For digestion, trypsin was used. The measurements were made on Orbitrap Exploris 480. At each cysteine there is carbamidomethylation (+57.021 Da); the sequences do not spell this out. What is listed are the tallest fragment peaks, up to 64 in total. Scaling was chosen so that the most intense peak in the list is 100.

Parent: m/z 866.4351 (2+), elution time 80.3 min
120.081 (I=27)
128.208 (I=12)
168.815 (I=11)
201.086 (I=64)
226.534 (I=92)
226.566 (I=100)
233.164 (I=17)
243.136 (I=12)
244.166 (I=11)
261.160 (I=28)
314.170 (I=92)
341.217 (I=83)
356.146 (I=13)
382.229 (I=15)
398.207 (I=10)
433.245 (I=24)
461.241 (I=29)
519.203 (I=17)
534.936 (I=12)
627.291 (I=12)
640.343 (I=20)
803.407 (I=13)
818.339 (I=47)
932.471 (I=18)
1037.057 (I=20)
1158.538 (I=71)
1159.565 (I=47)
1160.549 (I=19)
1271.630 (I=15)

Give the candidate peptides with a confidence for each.
  AELFLPEEYPMAPPK (0.99)

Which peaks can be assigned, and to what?
Imm-F at 120.081 | b2 at 201.086 | internal LF-CO at 233.164 | y2 at 244.166 | internal LF at 261.160 | b3 at 314.170 | y3 at 341.217 | internal PEE at 356.146 | a4 at 433.245 | b4 at 461.241 | internal PEEY at 519.203 | y6 at 640.343 | y7 at 803.407 | y8 at 932.471 | y10 at 1158.538 | y11 at 1271.630

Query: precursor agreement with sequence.
The calculated m/z equals 866.4367; accordingly, the error equals -1.9 ppm.

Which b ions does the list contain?
b2, b3 and b4.

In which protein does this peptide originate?
E2 ubiquitin-conjugating enzyme (FOMPIDRAFT_83057, S8F624, Fomitopsis schrenkii), residues 54 to 68.